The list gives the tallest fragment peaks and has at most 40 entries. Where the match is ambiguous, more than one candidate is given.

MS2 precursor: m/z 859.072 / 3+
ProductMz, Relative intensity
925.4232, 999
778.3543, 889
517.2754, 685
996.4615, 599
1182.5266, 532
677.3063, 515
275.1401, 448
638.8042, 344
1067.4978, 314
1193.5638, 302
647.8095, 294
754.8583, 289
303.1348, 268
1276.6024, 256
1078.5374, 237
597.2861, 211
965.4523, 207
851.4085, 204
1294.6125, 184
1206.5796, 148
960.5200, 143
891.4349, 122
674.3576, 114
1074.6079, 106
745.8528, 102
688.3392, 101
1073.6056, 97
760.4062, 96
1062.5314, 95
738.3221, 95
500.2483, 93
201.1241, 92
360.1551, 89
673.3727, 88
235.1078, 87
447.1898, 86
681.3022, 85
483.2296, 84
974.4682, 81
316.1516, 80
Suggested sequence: (+26)-EFGSPHGINLDTVDAAFTC(cam)PGTSR
Confidence: favoured
Also possible: n/a
Measured neutral mass: 2574.194 Da
Explained peaks:
ion	m/z
y8	925.4232
y7	778.3543
y5	517.2754
y9	996.4615
y11	1182.5266
y6	677.3063
a2	275.1401
b12-H2O^2+	638.8042
y10	1067.4978
b11	1193.5638
b12^2+	647.8095
b14^2+	754.8583
b2	303.1348
b12-H2O	1276.6024
b10	1078.5374
b11^2+	597.2861
b9	965.4523
b8	851.4085
b12	1294.6125
b14-H2O^2+	745.8528
b13-H2O^2+	688.3392
b7	738.3221
y5-NH3	500.2483
internal TV	201.1241
b3	360.1551
b4	447.1898
b6	681.3022
b9^2+	483.2296
internal DTV	316.1516

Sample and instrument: In terms of species, the sample is from Ursus arctos arctos. EDTA plasma denatured with deoxycholate, reduced, alkylated, 50K MWCO filtration, permeate trypsin digested, StageTip desalted; nanoLC (C18, 60 min gradient) Q Exactive HF, data-dependent top-20 HCD, positive mode. Experimental condition: material: blood plasma (EDTA); extract: 50K MWCO filter permeate. Protein cleavage by trypsin. Instrument: Q Exactive HF (fragmentation by HCD).